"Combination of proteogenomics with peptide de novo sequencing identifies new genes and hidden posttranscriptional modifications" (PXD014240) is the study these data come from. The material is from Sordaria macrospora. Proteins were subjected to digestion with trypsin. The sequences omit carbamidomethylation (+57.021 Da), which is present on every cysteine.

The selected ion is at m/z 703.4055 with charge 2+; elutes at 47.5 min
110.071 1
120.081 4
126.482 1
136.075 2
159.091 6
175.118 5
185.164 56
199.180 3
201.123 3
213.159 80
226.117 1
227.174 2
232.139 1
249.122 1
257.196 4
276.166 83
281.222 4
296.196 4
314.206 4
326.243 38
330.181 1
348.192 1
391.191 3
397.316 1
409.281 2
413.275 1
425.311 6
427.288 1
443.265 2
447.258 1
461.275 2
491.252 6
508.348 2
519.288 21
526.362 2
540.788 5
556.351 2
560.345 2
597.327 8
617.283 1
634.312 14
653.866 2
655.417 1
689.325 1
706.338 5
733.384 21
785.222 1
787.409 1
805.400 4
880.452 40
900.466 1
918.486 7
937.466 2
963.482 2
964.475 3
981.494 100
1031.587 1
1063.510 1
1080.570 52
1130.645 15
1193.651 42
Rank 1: VIIVTFVDKDTR
Chance of being right: 99%
PTMs: none
Calculated mass: 1404.7977 Da
Intensity explained: 92%
Backbone bonds with an ion: 11 of 11
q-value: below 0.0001
Protein's organism: Sordaria macrospora
Matched peaks:
981.494 → y8
276.166 → y2
213.159 → b2
185.164 → a2
1080.570 → y9
1193.651 → y10
880.452 → y7
326.243 → b3
733.384 → y6
519.288 → y4
1130.645 → b10
634.312 → y5
597.327 → y10^2
425.311 → b4
491.252 → y8^2
175.118 → y1
540.788 → y9^2
120.081 → immonium F
314.206 → int IVT
296.196 → int IVT-H2O
391.191 → y3
964.475 → y8-NH3
199.180 → int II-CO
201.123 → int VT
227.174 → int II
963.482 → y8-H2O
508.348 → b5-H2O
526.362 → b5
653.866 → y11^2
461.275 → int IVTF
447.258 → int VTFV
330.181 → int VTF-H2O
655.417 → b6-H2O
348.192 → int VTF
397.316 → a4
617.283 → y5-NH3
427.288 → int IIVT
249.122 → int TF